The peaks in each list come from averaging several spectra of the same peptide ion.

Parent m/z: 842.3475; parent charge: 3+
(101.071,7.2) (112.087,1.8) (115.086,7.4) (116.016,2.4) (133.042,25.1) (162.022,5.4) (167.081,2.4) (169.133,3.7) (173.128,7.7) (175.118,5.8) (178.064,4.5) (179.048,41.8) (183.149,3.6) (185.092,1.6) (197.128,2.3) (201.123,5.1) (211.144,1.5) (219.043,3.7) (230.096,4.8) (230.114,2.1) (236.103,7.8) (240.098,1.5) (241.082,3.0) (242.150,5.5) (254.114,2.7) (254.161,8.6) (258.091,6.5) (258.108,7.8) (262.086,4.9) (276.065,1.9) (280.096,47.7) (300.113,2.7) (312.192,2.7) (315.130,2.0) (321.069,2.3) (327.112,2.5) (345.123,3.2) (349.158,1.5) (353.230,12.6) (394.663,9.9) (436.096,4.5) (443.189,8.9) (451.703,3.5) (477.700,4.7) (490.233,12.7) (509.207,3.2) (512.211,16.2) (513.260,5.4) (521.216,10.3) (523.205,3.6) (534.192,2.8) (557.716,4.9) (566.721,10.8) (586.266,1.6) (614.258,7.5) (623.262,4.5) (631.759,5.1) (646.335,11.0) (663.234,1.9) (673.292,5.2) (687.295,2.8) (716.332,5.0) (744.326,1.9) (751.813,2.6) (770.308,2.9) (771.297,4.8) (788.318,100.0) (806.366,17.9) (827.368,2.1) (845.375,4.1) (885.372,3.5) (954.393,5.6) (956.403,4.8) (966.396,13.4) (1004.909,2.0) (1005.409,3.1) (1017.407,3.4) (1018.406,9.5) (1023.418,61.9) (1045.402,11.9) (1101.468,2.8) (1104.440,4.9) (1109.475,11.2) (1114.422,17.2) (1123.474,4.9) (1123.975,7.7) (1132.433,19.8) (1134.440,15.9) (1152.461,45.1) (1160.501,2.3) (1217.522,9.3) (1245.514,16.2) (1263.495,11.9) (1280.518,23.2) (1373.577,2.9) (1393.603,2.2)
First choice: RPVC(cam)C(cam)DPC(cam)SLQEGC(cam)C(cam)RPITC(cam)
How sure: near certain, 99%
Modified residues: carbamidomethylation on C4, carbamidomethylation on C5, carbamidomethylation on C8, carbamidomethylation on C14, carbamidomethylation on C15 and carbamidomethylation on C20
Theoretical neutral mass: 2524.0208 Da
Matched intensity: 87%
Cleavages seen: 17 of 19
Residues the ladder does not order: R1-P2, P17-I18
Ions assigned: 179.048 (y1); 280.096 (y2); 490.233 (y4); 646.335 (y5); 806.366 (y6); 966.396 (y7); 1023.418 (y8); 512.211 (y8(2+)); 1152.461 (y9); 1280.518 (y10); 1393.603 (y11); 254.161 (b2); 353.230 (b3); 513.260 (b4); 673.292 (b5); 788.318 (b6); 394.663 (b6(2+)); 885.372 (b7); 443.189 (b7(2+)); 1045.402 (b8); 523.205 (b8(2+)); 1132.433 (b9); 566.721 (b9(2+)); 1245.514 (b10); 623.262 (b10(2+)); 1373.577 (b11); 687.295 (b11(2+)); 751.813 (b12(2+)); 1018.406 (b16(2+)); 1123.474 (b18(2+)); 262.086 (y2-H2O); 1005.409 (y8-H2O); 1134.440 (y9-H2O); 1263.495 (y10-NH3); 631.759 (y10-H2O(2+)); 770.308 (b6-H2O); 771.297 (b6-NH3); 1114.422 (b9-H2O); 557.716 (b9-H2O(2+)); 614.258 (b10-H2O(2+)); 1017.407 (a8); 1104.440 (a9); 1217.522 (a10); 169.133 (int(PV-CO)); 173.128 (int(SL-CO)); 183.149 (int(PI-CO)); 197.128 (int(PV)); 201.123 (int(SL)); 211.144 (int(PI)); 230.096 (int(PC(cam)-CO)); 230.114 (int(QE-CO)); 240.098 (int(QE-H2O)); 242.150 (int(LQ)); 258.091 (int(PC(cam))); 258.108 (int(QE)); 276.065 (int(C(cam)D)); 312.192 (int(PIT)); 315.130 (int(QEG)); 321.069 (int(C(cam)C(cam))); 327.112 (int(PC(cam)S-H2O)); 345.123 (int(PC(cam)S)); 436.096 (int(C(cam)C(cam)D)); 534.192 (int(GC(cam)C(cam)R)); 586.266 (int(PC(cam)SLQ)); 101.071 (imm(Q)); 112.087 (imm(R-NH3)); 133.042 (imm(C(cam))); 1123.975 (b18(2+) isotope)

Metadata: Sample origin: Homo sapiens. The fragments were produced by HCD.